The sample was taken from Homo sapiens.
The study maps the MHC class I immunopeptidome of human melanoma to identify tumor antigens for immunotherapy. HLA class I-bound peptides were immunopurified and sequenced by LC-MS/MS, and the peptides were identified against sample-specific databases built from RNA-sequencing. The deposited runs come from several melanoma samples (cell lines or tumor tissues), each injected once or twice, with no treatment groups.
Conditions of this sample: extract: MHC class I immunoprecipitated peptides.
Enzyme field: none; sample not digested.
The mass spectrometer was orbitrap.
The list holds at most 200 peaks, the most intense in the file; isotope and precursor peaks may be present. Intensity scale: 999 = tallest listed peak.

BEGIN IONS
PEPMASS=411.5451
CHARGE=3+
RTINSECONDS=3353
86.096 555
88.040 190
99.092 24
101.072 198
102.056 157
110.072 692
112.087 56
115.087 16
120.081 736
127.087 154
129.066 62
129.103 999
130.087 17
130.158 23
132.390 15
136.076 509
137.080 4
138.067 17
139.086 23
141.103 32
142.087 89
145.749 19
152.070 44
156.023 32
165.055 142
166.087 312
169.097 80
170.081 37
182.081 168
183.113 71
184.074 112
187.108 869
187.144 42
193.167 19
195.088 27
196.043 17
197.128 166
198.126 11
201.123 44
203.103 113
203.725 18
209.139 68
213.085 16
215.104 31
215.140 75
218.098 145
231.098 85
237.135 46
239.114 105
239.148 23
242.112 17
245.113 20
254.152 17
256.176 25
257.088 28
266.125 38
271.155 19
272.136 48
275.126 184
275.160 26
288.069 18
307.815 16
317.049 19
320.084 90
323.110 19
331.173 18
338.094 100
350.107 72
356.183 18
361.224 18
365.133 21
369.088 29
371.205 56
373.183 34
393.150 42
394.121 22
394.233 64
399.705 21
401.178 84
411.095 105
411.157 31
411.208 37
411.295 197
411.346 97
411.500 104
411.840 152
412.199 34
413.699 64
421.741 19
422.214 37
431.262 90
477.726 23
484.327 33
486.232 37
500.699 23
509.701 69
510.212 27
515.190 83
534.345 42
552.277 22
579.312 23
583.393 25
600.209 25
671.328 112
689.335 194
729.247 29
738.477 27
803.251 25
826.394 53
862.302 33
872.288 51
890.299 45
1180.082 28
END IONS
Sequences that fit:
  HHVDSLHQLF [near certain]
Modifications: none; Elemental formula: C56H81N17O15; Calculated mass: 1231.6098 Da; Share of listed intensity explained: 32%; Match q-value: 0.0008; Protein: Ganglioside-induced differentiation-associated protein 2 (GDAP2, Q9NXN4); Observed mass: 1231.613 Da; Order not fixed by the main ion series: V3-D4, S5-L6
Peak annotations: 86.096 [Imm-L/I] | 88.040 [Imm-D] | 101.072 [Imm-Q] | 110.072 [Imm-H] | 120.081 [Imm-F] | 138.067 [b2²⁺] | 166.087 [y1] | 245.113 [b4²⁺] | 275.126 [b2] | 356.183 [b3-H2O] | 413.699 [b7²⁺] | 477.726 [b8²⁺] | 671.328 [b6-H2O] | 689.335 [b6] | 826.394 [b7]